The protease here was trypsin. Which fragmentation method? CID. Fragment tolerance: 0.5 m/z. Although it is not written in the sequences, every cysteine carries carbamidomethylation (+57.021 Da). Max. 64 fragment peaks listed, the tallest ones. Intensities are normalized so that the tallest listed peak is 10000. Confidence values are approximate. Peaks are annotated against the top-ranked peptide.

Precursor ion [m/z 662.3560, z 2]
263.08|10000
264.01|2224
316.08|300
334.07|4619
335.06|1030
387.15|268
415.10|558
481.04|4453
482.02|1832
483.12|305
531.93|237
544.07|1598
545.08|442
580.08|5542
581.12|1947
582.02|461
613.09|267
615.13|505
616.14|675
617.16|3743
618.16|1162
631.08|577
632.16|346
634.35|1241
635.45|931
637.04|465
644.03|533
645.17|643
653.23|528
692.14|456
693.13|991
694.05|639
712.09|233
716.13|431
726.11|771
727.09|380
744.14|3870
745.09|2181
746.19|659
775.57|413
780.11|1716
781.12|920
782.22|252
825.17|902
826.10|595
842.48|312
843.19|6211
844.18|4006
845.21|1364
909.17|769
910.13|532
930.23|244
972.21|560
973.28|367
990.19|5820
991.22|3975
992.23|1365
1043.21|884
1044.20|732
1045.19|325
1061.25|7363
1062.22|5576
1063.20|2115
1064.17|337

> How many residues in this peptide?
The peptide is 12 residues long.

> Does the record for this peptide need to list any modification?
Negative.

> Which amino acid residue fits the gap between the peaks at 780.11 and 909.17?
Gap: 129.06 | Match: glutamate (E) | Residue mass: 129.04

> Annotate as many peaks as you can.
263.08 = y2, 334.07 = y3, 481.04 = y4, 580.08 = y5, 693.13 = y6, 780.11 = y7, 909.17 = y8, 415.10 = b4, 544.07 = b5, 631.08 = b6, 744.14 = b7, 843.19 = b8, 990.19 = b9, 1061.25 = b10, 613.09 = b6-H2O, 726.11 = b7-H2O, 825.17 = b8-H2O, 972.21 = b9-H2O, 716.13 = a7, 653.23 = prec-H2O++, 482.02 = y4 iso1, 545.08 = b5 iso1, 581.12 = y5 iso1, 727.09 = b7-H2O iso1, 745.09 = b7 iso1, 781.12 = y7 iso1, 826.10 = b8-H2O iso1, 844.18 = b8 iso1, 910.13 = y8 iso1, 973.28 = b9-H2O iso1, 991.22 = b9 iso1, 1062.22 = b10 iso1

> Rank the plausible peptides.
LMAVESLVFAPF
Probability correct: 99%
Other candidates: nothing close

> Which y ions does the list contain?
y2, y3, y4, y5, y6, y7 and y8.